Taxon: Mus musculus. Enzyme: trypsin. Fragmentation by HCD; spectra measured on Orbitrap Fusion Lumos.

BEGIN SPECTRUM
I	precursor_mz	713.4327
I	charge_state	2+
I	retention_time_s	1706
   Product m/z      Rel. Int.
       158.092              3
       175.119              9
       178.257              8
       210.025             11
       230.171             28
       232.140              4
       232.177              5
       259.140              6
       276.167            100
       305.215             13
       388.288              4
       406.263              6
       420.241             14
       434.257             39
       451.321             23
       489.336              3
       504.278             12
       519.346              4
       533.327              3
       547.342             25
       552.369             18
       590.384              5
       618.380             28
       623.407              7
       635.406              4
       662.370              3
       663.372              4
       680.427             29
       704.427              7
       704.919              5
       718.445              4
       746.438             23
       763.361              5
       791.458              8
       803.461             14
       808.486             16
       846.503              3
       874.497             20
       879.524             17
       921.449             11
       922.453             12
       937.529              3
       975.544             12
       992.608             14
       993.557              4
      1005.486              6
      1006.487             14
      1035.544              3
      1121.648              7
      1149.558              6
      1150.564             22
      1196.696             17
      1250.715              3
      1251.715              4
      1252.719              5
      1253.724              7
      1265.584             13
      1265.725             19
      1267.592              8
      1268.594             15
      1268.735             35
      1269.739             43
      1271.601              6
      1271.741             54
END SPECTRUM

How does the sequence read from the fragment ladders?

The precursor ion at m/z 713.4327 carries charge 2+, so its neutral mass is 1424.851 Da.

y series (read from the C-terminus; start 19.018, water plus a proton):
y1 451.321: +432.303 = K(+304.21)
y2 552.369: +101.048 = T
y3 623.407: +71.038 = A
y4 680.427: +57.020 = G
y5 808.486: +128.059 = Q
y6 879.524: +71.038 = A
y7 992.608: +113.084 = L/I
End of the y ladder to MH+: 433.25 = E with the terminal +304.21

b series read N-terminus first; origin at a proton (1.007):
b1 434.257: +433.250 = E with the terminal +304.21
b2 547.342: +113.085 = L/I
b3 618.380: +71.038 = A
b4 746.438: +128.058 = Q
b5 803.461: +57.023 = G
b6 874.497: +71.036 = A
b7 975.544: +101.047 = T
MH+ - H2O - last b ion: 432.30 = K(+304.21)

Assigned peptide (tmtpro)-ELAQGATK(tmtpro), theoretical mass 1424.848 Da. The ladders do not distinguish L from I.

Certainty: very strong
Peak annotations:
y1: 451.32
y2: 552.37
y3: 623.41
y4: 680.43
y5: 808.49
y6: 879.52
y7: 992.61
b1: 434.26
b2: 547.34
b3: 618.38
b4: 746.44
b5: 803.46
b6: 874.50
b7: 975.54
y5-NH3: 791.46
a1: 406.26
a2: 519.35
a3: 590.38
a4: 718.45
a6: 846.50
prec-H2O++: 704.43
prec-NH3++: 704.92
intact tag: 305.22
Likely co-fragmented peptide: (tmtpro)-DLEGSDIDTR, charge 2, m/z 712.87; its peaks: y1 175.12, y2 276.17, y4 504.28, b2 533.33, b3 662.37, y7 763.36, b6 921.45, y9 1005.49, b8 1149.56